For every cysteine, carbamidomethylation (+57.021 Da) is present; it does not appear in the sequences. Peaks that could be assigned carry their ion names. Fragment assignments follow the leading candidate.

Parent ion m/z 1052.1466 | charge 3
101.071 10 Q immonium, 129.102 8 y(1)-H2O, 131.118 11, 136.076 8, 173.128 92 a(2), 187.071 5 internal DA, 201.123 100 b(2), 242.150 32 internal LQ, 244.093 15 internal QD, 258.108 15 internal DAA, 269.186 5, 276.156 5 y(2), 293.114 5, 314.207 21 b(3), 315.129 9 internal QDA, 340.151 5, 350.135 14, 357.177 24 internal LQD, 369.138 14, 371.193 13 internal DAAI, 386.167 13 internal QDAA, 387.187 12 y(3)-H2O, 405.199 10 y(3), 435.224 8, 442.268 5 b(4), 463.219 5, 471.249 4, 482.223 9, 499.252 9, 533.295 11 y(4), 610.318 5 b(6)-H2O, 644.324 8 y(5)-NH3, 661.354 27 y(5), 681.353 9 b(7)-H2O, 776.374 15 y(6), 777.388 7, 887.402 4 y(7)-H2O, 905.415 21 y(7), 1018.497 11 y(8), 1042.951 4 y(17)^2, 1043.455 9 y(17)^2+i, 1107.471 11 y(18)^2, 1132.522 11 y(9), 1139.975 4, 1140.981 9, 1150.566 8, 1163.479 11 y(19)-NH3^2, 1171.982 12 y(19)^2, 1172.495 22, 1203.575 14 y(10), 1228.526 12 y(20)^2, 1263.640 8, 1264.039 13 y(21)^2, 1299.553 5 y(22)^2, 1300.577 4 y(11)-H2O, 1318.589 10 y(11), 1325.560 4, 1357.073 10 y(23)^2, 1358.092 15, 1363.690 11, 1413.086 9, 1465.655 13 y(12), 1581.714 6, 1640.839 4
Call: SLLQDAAIEEVEM[Oxidation]EDFDANIEDQKEEK (prob. 99%)
Elemental formula: C132H208N32O55S; Explained intensity: 76%; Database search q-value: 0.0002; Taxon: Mus musculus; Precursor neutral mass: 3153.418 Da; Order taken from the database: S1-L2, V11-D15, E26-K27

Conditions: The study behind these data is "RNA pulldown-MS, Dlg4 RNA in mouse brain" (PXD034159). Taxonomy: Mus musculus. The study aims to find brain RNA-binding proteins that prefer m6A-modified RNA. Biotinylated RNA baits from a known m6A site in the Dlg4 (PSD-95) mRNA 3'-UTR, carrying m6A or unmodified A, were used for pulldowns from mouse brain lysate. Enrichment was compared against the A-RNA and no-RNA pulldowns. Conditions of this sample: material: brain lysate; extract: RNA pulldown eluate (biotin elution). Proteolysis was carried out with trypsin. Run on Q Exactive HF.